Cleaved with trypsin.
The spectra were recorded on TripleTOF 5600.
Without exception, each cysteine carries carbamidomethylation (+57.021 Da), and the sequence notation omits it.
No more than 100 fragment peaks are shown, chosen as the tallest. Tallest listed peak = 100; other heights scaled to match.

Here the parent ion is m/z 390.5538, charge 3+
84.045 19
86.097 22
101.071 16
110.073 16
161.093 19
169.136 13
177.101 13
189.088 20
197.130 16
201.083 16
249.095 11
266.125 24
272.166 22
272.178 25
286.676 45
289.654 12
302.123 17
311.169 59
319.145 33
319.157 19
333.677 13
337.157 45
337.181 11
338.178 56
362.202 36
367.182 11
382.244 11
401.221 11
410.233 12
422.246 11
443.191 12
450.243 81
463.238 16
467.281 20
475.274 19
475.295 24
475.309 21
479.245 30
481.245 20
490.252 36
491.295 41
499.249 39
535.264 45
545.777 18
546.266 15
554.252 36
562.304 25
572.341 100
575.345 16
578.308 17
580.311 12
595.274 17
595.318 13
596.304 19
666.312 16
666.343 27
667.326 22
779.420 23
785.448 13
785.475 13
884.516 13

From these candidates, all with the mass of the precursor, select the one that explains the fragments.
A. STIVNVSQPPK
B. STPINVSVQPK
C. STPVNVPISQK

Option: C; peptide: STPVNVPISQK. Count of matched b and y ions: 2 for A, 3 for B and 9 for C.

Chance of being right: 0.99
Fragment matches:
- imm Q-NH3, 84.05
- imm L/I, 86.10
- imm Q, 101.07
- a2, 161.09
- b2, 189.09
- y5^2, 286.68
- internal-PVN, 311.17
- y3, 362.20
- y4, 475.30
- b5-H2O, 481.25
- y9^2, 491.30
- b5, 499.25
- y5, 572.34
- b6-H2O, 580.31
- y7, 785.45
- y8, 884.52